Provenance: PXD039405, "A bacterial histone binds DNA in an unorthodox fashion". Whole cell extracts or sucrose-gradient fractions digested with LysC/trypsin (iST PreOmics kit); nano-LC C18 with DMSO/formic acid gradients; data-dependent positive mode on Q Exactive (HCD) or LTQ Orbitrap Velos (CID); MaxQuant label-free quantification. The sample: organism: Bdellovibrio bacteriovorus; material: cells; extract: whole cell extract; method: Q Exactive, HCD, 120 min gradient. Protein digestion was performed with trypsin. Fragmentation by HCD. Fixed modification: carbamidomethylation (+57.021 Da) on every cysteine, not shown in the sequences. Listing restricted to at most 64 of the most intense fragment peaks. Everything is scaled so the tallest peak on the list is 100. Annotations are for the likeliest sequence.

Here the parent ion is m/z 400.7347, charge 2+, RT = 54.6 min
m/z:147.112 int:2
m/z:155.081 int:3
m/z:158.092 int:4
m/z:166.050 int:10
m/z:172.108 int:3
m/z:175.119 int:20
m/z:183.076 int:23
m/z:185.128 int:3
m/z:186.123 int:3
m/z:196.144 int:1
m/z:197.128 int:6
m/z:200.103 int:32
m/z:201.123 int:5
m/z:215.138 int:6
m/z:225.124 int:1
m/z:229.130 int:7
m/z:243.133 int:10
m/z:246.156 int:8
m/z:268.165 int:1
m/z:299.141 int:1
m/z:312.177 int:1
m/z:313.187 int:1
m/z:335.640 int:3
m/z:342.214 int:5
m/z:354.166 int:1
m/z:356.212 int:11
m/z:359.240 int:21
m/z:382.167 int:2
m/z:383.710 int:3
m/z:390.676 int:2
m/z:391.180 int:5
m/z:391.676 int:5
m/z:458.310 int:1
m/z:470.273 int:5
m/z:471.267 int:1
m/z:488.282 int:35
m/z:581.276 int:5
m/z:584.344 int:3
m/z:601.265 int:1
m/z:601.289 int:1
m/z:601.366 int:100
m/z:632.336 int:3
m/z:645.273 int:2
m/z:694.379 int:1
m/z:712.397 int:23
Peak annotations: 175.12 -> y1+, 246.16 -> y2+, 359.24 -> y3+, 488.28 -> y4+, 601.37 -> y5+, 200.10 -> b2+, 313.19 -> b3+, 158.09 -> y1-NH3+, 229.13 -> y2-NH3+, 342.21 -> y3-NH3+, 470.27 -> y4-H2O+, 584.34 -> y5-NH3+, 712.40 -> y6-NH3+, 356.21 -> y6-H2O++, 183.08 -> b2-NH3+, 172.11 -> a2+, 185.13 -> IA internal, 215.14 -> LE-CO internal, 225.12 -> LE-H2O internal, 243.13 -> LE internal
Proposed peptide: AQLEIAR
Confidence: near certain
Modified residues: none; Chemical formula: C34H61N11O11; Bond coverage: 5 of 6; Protein match: Hydrolase TatD (B9G79_13410, A0A1Z3NAM4); Taxon: Bdellovibrio bacteriovorus; Order not fixed by the main ion series: A1-Q2